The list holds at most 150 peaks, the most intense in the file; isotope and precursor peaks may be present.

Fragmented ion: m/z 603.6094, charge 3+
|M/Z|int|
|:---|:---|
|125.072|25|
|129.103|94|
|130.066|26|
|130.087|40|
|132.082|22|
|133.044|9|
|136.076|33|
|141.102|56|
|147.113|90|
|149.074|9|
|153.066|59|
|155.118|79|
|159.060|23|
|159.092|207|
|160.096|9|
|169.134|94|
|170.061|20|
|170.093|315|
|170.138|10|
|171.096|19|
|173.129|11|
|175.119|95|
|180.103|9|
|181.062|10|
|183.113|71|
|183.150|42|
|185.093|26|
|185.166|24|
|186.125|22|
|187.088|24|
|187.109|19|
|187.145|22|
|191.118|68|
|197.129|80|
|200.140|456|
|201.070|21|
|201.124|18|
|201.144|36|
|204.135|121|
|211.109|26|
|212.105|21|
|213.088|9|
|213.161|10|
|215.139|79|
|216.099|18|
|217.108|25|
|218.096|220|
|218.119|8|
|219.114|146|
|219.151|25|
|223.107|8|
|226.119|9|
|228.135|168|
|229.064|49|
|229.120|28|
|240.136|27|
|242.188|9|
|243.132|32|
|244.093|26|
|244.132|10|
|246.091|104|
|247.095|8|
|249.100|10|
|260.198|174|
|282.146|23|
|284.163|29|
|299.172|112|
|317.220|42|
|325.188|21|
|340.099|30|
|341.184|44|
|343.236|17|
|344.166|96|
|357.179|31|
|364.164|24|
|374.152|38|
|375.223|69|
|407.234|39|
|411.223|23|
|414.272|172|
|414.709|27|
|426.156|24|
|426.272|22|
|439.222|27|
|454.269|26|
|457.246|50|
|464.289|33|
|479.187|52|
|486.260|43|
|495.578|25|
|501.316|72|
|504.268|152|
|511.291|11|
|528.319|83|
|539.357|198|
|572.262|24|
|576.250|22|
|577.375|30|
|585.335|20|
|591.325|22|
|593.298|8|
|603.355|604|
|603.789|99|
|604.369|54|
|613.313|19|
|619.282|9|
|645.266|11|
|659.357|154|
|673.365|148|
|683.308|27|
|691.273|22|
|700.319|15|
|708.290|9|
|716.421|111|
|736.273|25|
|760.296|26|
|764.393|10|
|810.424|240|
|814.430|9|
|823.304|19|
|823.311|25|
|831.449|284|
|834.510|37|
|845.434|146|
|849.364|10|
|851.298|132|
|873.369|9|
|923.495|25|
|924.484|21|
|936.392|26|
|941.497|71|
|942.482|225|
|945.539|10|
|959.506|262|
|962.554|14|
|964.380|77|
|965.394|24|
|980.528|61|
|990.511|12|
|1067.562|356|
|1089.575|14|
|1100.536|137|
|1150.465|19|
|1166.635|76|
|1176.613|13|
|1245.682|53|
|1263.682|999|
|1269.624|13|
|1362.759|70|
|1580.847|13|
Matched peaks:
* 159.092 = imm(W)
* 414.272 = y4
* 659.357 = y6
* 845.434 = y7
* 851.298 = b7
* 204.135 = y2
* 129.103 = y1-18
* 147.113 = y1
* 528.319 = y5
* 964.380 = b8
* 941.497 = y8-17
* 479.187 = b4
* 317.220 = y3
* 130.087 = y1-17
* 414.709 = y7-17(2+)
* 185.093 = a2
* 936.392 = a8
* 426.156 = b7(2+)
* 691.273 = b6
* 186.125 = y2-18
* 576.250 = b5
* 187.109 = y2-17
* 823.304 = a7
* 1150.465 = b9
* 511.291 = y5-17
* 213.088 = b2
* 133.044 = imm(C(cam))
* 160.096 = imm(W) 13C
Putative IDs:
1. DPEHPDC[+57.0215]IWMNPIGK | firm
Formula: C79H117N21O24S2
Precursor error: +2.3 ppm
Share of listed intensity explained: 17%
Bond coverage: 12 of 14
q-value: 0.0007
Source protein: Class II aldolase/adducin N-terminal domain-containing protein (SMACR_03147, A0A8S8ZY27)
Taxon: Sordaria macrospora
Precursor neutral mass: 1807.806 Da
Stretches of unproven order: D1-P2, E3-H4

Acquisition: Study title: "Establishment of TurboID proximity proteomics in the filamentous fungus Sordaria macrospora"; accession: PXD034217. Sample source (organism): Sordaria macrospora. Mycelium ground in liquid nitrogen, lysed, SDS-denatured; biotinylated proteins enriched on Strep-Tactin Sepharose, short SDS-PAGE, in-gel trypsin digest, C18 StageTips; nanoLC C18 50 cm, Q Exactive HF, HCD, label-free quantification (MaxQuant). Proteins were cut into peptides with trypsin. Note that the instrument was Q Exactive HF. Fragments with a clear isotope pattern were recalculated as singly charged ions.